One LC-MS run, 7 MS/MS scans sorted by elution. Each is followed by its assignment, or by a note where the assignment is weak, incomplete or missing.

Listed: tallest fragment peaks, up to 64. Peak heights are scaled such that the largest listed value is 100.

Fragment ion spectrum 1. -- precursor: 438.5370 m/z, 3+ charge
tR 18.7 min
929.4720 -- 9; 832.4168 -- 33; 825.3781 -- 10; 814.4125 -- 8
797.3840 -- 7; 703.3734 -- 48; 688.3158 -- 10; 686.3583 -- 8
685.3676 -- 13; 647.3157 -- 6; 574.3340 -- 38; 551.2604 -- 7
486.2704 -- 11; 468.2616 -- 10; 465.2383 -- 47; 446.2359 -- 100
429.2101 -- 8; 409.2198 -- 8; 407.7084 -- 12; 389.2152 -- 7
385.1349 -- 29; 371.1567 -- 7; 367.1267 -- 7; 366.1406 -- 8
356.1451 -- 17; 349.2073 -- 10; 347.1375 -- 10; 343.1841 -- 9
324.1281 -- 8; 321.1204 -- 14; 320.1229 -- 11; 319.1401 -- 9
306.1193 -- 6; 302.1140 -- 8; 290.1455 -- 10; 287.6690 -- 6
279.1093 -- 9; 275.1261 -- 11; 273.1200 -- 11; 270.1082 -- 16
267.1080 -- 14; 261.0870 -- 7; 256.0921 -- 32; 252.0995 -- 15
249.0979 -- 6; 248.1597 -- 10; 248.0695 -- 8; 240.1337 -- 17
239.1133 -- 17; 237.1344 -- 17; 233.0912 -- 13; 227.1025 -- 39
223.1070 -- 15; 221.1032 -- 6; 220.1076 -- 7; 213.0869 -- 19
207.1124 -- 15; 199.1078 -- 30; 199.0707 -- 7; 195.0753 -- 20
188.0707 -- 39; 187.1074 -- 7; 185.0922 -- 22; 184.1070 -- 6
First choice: (+26.02)-EGGDPEEKGVDR
ID confidence: likely
Fragment ions: 290.1455 is y2 +DR, 389.2152 is y3 +V, 446.2359 is y4 +G, 574.3340 is y5 +K, 287.6690 is y5^2, 703.3734 is y6 +E, 832.4168 is y7 +E, 929.4720 is y8 +P, 465.2383 is y8^2, 551.2604 is y10^2 +GD, 213.0869 is b2 +(+26.02)-EG, 270.1082 is b3 +G, 385.1349 is b4 +D, 273.1200 is y2-NH3, 429.2101 is y4-NH3, 685.3676 is y6-H2O, 343.1841 is y6-H2O^2, 814.4125 is y7-H2O, 407.7084 is y7-H2O^2, 195.0753 is b2-H2O, 252.0995 is b3-H2O, 367.1267 is b4-H2O, 185.0922 is a2, 199.1078 is internal PE-CO, 227.1025 is internal PE, 356.1451 is internal PEE

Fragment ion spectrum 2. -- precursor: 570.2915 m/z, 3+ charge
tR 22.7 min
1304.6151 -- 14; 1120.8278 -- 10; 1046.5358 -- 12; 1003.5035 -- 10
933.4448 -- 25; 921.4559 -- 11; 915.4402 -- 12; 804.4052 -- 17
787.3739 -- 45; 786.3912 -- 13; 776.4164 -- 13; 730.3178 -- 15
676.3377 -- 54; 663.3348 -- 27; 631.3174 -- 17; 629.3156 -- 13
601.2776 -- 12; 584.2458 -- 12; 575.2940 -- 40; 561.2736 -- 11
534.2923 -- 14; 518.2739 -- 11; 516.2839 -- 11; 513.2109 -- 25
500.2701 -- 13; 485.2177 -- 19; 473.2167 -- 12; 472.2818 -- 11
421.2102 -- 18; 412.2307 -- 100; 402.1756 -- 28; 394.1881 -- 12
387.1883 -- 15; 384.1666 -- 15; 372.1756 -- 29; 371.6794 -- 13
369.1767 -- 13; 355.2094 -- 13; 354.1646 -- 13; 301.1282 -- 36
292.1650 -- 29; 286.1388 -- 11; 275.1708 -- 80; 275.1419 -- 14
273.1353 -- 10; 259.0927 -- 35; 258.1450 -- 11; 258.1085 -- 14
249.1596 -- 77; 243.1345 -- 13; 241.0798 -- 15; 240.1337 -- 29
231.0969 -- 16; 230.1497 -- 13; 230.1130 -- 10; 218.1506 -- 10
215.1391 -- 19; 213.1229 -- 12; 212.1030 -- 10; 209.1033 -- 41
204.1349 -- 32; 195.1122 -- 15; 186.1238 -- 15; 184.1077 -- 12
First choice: LYKEELEQTYHAK(+57.02)
ID confidence: toss-up
Could also be: LYKEELEQTYH(+57.02)AK, long shot
The peaks do not settle the modification site.
Fragment ions for the leading candidate: 204.1349 is y1 +K(+57.02), 275.1708 is y2 +A, 412.2307 is y3 +H, 575.2940 is y4 +Y, 676.3377 is y5 +T, 804.4052 is y6 +Q, 933.4448 is y7 +E, 1046.5358 is y8 +L, 1304.6151 is y10 +EE, 534.2923 is b4, 663.3348 is b5 +E, 776.4164 is b6 +L, 186.1238 is y1-H2O, 258.1450 is y2-NH3, 786.3912 is y6-H2O, 787.3739 is y6-NH3, 394.1881 is y6-NH3^2, 915.4402 is y7-H2O, 516.2839 is b4-H2O, 249.1596 is a2, 209.1033 is internal HA, 212.1030 is internal QT-H2O, 215.1391 is internal EL-CO, 230.1130 is internal QT, 231.0969 is internal EE-CO, 241.0798 is internal EE-H2O, 243.1345 is internal EL, 258.1085 is internal EQ, 259.0927 is internal EE, 273.1353 is internal YH-CO, 292.1650 is internal YK, 301.1282 is internal YH, 354.1646 is internal EEL-H2O, 369.1767 is internal KEE-H2O, 372.1756 is internal EEL, 384.1666 is internal TYH-H2O, 387.1883 is internal KEE, 402.1756 is internal TYH, 421.2102 is internal YKE, 473.2167 is internal TYHA, 500.2701 is internal KEEL

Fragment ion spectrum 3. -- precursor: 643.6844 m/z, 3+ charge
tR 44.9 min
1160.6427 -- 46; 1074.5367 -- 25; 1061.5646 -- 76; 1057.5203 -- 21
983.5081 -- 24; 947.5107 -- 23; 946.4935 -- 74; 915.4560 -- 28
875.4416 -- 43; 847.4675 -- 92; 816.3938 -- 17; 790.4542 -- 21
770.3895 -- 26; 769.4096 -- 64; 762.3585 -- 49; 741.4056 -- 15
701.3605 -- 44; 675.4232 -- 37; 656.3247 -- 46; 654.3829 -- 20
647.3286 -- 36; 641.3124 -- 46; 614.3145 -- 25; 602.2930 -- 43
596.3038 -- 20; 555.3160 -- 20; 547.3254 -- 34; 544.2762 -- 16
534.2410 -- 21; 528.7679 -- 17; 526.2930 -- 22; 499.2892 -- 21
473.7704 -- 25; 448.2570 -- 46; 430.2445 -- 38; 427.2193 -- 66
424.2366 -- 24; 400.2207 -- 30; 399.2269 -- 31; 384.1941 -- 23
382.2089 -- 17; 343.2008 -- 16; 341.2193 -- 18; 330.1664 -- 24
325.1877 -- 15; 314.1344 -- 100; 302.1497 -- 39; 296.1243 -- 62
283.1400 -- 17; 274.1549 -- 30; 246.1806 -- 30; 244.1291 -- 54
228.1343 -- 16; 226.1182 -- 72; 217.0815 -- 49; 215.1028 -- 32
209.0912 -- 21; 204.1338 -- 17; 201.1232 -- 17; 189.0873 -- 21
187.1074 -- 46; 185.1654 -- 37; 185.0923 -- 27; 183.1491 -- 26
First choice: VDKPSEIVDVGDKVW(+15.99)VK
ID confidence: very likely
Precursor mass error: +3.0 ppm
Protein's organism: Homo sapiens
Fragment ions: 246.1806 is y2 +VK, 448.2570 is y3 +W(+15.99), 547.3254 is y4 +V, 675.4232 is y5 +K, 790.4542 is y6 +D, 847.4675 is y7 +G, 424.2366 is y7^2, 473.7704 is y8^2 +V, 1061.5646 is y9 +D, 1160.6427 is y10 +V, 215.1028 is b2 +VD, 343.2008 is b3 +K, 656.3247 is b6 +PSE, 769.4096 is b7 +I, 983.5081 is b9 +VD, 741.4056 is b14^2, 430.2445 is y3-H2O, 325.1877 is b3-H2O, 187.1074 is a2, 296.1243 is internal PSE-H2O, 314.1344 is internal PSE, 330.1664 is internal SEI, 400.2207 is internal VGDK, 427.2193 is internal PSEI, 641.3124 is internal PSEIVD

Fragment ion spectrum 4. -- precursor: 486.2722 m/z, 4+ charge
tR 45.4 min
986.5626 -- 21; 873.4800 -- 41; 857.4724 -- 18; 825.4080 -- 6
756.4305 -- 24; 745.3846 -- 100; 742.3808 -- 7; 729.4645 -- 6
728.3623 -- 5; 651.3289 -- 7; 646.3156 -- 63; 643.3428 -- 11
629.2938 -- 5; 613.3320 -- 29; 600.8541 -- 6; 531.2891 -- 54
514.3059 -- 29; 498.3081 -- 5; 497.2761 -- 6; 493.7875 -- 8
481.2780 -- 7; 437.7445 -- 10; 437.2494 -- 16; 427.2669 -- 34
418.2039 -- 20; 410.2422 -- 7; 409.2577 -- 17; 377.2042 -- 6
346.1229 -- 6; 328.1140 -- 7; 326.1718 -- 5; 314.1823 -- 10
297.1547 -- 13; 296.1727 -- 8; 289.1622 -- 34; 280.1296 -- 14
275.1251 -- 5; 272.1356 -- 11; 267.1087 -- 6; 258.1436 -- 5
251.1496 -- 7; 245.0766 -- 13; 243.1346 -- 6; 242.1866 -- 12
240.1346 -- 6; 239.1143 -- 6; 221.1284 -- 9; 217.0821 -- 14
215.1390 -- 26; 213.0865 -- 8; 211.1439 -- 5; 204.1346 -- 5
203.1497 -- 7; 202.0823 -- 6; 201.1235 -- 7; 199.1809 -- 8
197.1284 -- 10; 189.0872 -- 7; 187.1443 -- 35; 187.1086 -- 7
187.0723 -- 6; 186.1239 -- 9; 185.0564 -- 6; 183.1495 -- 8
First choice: K(+57.02)QLADETLLKVDLENR
ID confidence: toss-up
Could also be: (+57.02)-KQLADETLLKVDLENR, toss-up
The peaks do not settle the modification site.
Protein's organism: Homo sapiens
Fragment ions for the leading candidate: 289.1622 is y2 +NR, 418.2039 is y3 +E, 531.2891 is y4 +L, 646.3156 is y5 +D, 745.3846 is y6 +V, 873.4800 is y7 +K, 986.5626 is y8 +L, 493.7875 is y8^2, 600.8541 is y10^2 +TL, 314.1823 is b2 +K(+57.02)Q, 427.2669 is b3 +L, 498.3081 is b4 +A, 613.3320 is b5 +D, 742.3808 is b6 +E, 272.1356 is y2-NH3, 629.2938 is y5-NH3, 728.3623 is y6-NH3, 296.1727 is b2-H2O, 297.1547 is b2-NH3, 409.2577 is b3-H2O, 410.2422 is b3-NH3, 481.2780 is b4-NH3, 825.4080 is b7-H2O, 187.0723 is internal AD, 187.1443 is internal TL-CO, 197.1284 is internal TL-H2O, 215.1390 is internal TL, 217.0821 is internal DE-CO, 242.1866 is internal LK, 243.1346 is internal LE, 245.0766 is internal DE, 328.1140 is internal DET-H2O, 346.1229 is internal DET

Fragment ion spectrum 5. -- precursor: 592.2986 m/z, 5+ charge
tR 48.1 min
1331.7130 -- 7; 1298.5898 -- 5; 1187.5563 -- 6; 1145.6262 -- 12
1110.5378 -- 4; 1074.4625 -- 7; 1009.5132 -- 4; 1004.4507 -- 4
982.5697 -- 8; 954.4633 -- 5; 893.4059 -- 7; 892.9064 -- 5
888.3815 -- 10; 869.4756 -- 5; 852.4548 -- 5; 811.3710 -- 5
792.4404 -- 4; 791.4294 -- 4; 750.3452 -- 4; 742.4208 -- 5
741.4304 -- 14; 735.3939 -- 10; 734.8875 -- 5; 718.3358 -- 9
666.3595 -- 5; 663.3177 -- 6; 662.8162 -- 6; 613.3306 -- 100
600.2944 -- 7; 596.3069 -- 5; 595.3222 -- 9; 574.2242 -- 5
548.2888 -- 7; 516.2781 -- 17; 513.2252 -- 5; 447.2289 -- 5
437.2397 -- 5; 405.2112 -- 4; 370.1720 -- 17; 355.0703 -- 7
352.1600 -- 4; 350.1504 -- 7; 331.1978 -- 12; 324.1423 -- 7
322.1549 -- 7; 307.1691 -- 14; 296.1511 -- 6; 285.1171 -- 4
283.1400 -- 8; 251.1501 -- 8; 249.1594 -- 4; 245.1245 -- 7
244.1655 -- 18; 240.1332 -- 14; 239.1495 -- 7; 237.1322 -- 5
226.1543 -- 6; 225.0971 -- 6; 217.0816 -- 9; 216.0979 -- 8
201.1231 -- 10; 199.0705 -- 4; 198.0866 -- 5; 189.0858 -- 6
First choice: SSQSLVHSNGN(+0.98)TYLHWYLQKPGQSPK
ID confidence: toss-up
Could also be: SSQSLVHSN(+0.98)GNTYLHWYLQKPGQSPK, long shot
The peaks do not settle the modification site.
Fragment ions for the leading candidate: 244.1655 is y2 +PK, 331.1978 is y3 +S, 516.2781 is y5 +GQ, 613.3306 is y6 +P, 307.1691 is y6^2, 741.4304 is y7 +K, 982.5697 is y9 +LQ, 1145.6262 is y10 +Y, 1331.7130 is y11 +W, 666.3595 is y11^2, 734.8875 is y12^2 +H, 791.4294 is y13^2 +L, 1009.5132 is y17^2, 226.1543 is y2-H2O, 595.3222 is y6-H2O, 596.3069 is y6-NH3, 852.4548 is y8-NH3, 285.1171 is b3-H2O, 189.0858 is internal N(+0.98)T-CO, 198.0866 is internal SQ-H2O, 199.0705 is internal N(+0.98)T-H2O, 201.1231 is internal SL, 216.0979 is internal SQ, 217.0816 is internal N(+0.98)T, 225.0971 is internal HS, 251.1501 is internal LH, 283.1400 is internal PGQ, 322.1549 is internal WY-CO, 350.1504 is internal WY, 370.1720 is internal PGQS, 405.2112 is internal YLQ, 600.2944 is internal YLHW

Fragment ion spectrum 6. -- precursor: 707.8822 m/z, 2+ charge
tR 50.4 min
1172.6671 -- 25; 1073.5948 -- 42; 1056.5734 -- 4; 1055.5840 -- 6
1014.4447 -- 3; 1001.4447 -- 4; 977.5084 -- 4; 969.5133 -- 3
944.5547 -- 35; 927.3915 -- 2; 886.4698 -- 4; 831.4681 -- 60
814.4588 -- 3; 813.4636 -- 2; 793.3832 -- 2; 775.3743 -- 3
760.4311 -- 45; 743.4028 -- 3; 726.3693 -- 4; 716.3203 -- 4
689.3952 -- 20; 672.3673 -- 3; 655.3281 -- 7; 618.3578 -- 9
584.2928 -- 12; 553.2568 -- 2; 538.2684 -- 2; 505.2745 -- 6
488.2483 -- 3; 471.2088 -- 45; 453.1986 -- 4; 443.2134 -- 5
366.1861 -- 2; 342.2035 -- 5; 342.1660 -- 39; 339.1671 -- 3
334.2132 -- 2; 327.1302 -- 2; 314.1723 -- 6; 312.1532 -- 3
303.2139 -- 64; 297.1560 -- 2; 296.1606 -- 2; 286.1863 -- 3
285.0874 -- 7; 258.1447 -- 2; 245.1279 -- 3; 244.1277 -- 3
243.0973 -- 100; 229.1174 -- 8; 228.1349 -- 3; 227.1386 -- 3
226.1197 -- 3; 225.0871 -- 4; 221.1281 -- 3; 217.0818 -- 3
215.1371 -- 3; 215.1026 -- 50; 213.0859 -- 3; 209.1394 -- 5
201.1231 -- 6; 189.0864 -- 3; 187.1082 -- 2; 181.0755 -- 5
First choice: (+26.02)-SEVELAAALSDKR
ID confidence: very likely
Precursor mass error: +2.5 ppm
Protein's organism: Homo sapiens
Fragment ions: 303.2139 is y2 +KR, 505.2745 is y4 +SD, 618.3578 is y5 +L, 689.3952 is y6 +A, 760.4311 is y7 +A, 831.4681 is y8 +A, 944.5547 is y9 +L, 1073.5948 is y10 +E, 1172.6671 is y11 +V, 243.0973 is b2 +(+26.02)-SE, 342.1660 is b3 +V, 471.2088 is b4 +E, 584.2928 is b5 +L, 655.3281 is b6 +A, 726.3693 is b7 +A, 286.1863 is y2-NH3, 488.2483 is y4-NH3, 672.3673 is y6-NH3, 743.4028 is y7-NH3, 813.4636 is y8-H2O, 1055.5840 is y10-H2O, 1056.5734 is y10-NH3, 225.0871 is b2-H2O, 453.1986 is b4-H2O, 215.1026 is a2, 314.1723 is a3, 443.2134 is a4, 201.1231 is internal LS, 229.1174 is internal EV, 244.1277 is internal DK, 342.2035 is internal VEL

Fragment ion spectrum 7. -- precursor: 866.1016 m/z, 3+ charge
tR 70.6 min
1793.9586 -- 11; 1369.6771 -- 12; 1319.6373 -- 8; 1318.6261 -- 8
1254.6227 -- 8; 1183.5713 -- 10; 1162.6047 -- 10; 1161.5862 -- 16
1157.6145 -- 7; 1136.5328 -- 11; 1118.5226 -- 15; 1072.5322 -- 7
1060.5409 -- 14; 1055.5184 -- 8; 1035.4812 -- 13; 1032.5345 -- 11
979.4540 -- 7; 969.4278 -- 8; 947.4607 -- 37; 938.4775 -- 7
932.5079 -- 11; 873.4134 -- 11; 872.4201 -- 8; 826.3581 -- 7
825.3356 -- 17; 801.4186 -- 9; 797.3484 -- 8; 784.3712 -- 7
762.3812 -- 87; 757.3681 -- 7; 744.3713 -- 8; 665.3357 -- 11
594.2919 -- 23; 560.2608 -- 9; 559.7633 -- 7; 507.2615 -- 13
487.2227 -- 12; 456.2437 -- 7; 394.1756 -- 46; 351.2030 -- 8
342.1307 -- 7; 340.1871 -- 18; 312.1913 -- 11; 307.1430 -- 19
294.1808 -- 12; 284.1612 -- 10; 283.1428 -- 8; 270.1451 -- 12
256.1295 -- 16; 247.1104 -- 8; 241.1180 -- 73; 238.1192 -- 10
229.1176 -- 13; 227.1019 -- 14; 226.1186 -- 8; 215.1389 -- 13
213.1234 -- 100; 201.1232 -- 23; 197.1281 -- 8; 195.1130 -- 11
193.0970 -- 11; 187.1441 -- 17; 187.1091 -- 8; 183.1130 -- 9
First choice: DIELTQSPLTLSVTIGQPASISC(+57.02)K with a calcium ion in place of two protons (+37.947 Da); the site is not settled
ID confidence: very likely
Fragment ions: 307.1430 is y2 +C(+57.02)K, 394.1756 is y3 +S, 507.2615 is y4 +I, 594.2919 is y5 +S, 665.3357 is y6 +A, 762.3812 is y7 +P, 947.4607 is y9 +GQ, 1060.5409 is y10 +I, 1161.5862 is y11 +T, 229.1176 is b2 +DI, 825.3356 is b7, 1035.4812 is b9 +PL, 1136.5328 is b10 +T, 744.3713 is y7-H2O, 872.4201 is y8-H2O, 873.4134 is y8-NH3, 1118.5226 is b10-H2O, 1318.6261 is b12-H2O, 201.1232 is a2, 238.1192 is internal PAS-H2O, 256.1295 is internal PAS, 283.1428 is internal GQP, 294.1808 is internal PLT-H2O, 312.1913 is internal PLT, 456.2437 is internal PASIS, 1319.6373 is b12-H2O 13C

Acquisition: The protein sample was treated with trypsin for digestion. Acquisition details: instrument Q Exactive, fragmentation HCD.